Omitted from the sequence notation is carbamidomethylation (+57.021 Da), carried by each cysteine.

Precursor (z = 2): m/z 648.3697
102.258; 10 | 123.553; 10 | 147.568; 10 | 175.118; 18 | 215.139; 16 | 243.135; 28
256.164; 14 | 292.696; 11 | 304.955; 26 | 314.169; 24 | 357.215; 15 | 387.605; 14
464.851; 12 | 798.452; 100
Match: LEAALPPTATGVR, strong
Modified residues: none
Explained intensity: 65%
Bonds covered: 4 of 12
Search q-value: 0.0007
Protein match: GTP cyclohydrolase 1 type 2 homolog (Rv2230c, P9WFM1)
Organism: Mycobacterium tuberculosis
Measured neutral mass: 1294.725 Da
Peaks accounted for: 175.118 [y1]; 215.139 [a2]; 243.135 [b2]; 256.164 [AAL internal]; 314.169 [b3]; 798.452 [y8]

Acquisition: The biological material was derived from Mycobacterium tuberculosis. Cells grown statically in Middlebrook 7H9 with OADC, bead-beating lysis, SDS/DTT, 1D SDS-PAGE, in-gel trypsin digestion (fractionated or total load), C18 cleanup; nano-LC C18 with Q Exactive HF, data-dependent top-25 HCD. Sample conditions: material: cells; medium: Middlebrook 7H9 with OADC; extract: whole-cell lysate, in-gel trypsin digest. Protease used: trypsin.